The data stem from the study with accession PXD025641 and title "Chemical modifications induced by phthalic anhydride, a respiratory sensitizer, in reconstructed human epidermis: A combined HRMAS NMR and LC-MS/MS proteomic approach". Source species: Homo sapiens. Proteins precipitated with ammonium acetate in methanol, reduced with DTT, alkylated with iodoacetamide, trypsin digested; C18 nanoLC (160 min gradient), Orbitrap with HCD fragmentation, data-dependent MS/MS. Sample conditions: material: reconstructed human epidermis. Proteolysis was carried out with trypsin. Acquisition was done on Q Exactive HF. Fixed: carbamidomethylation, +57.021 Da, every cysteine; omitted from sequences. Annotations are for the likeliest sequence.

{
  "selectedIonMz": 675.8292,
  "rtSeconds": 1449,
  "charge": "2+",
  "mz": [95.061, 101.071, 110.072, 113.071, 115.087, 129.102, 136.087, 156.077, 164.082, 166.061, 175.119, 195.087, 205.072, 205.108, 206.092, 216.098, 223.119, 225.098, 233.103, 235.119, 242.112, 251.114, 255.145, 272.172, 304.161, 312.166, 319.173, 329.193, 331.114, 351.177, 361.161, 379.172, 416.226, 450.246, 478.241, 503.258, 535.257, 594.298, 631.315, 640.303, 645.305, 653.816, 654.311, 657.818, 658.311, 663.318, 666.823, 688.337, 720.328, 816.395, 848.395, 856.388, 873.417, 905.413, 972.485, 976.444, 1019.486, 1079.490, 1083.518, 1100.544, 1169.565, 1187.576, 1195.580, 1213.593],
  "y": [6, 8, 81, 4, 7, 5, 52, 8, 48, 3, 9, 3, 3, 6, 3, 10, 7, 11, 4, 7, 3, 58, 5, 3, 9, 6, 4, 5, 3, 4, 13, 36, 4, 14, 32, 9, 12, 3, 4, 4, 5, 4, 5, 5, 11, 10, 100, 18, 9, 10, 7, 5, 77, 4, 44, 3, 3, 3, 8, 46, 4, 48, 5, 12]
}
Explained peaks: 666.82 is parent-H2O++, 110.07 is H immonium, 873.42 is y9, 251.11 is b2, 136.09 is a1, 164.08 is b1, 1187.58 is y12, 1100.54 is y11, 972.49 is y10, 379.17 is b3, 478.24 is b4, 688.34 is y7, 450.25 is a4, 361.16 is b3-H2O, 535.26 is b5, 816.40 is y8, 663.32 is b6, 216.10 is internal SQ, 503.26 is y5, 175.12 is y1, 1083.52 is y11-NH3, 101.07 is Q immonium, 848.40 is b8, 223.12 is a2, 312.17 is y3-NH3, 329.19 is y3, 645.31 is b6-H2O, 255.15 is y2-NH3, 856.39 is y9-NH3, 416.23 is y4, 351.18 is a3, 1169.57 is y12-H2O, 233.10 is b2-H2O, 631.32 is y6, 1079.49 is b11, 272.17 is y2, 242.11 is internal SGP
Peptide matches:
- [Delta:H(2)C(2)]-HSQVGQGQSSGPR (moderate, 80%)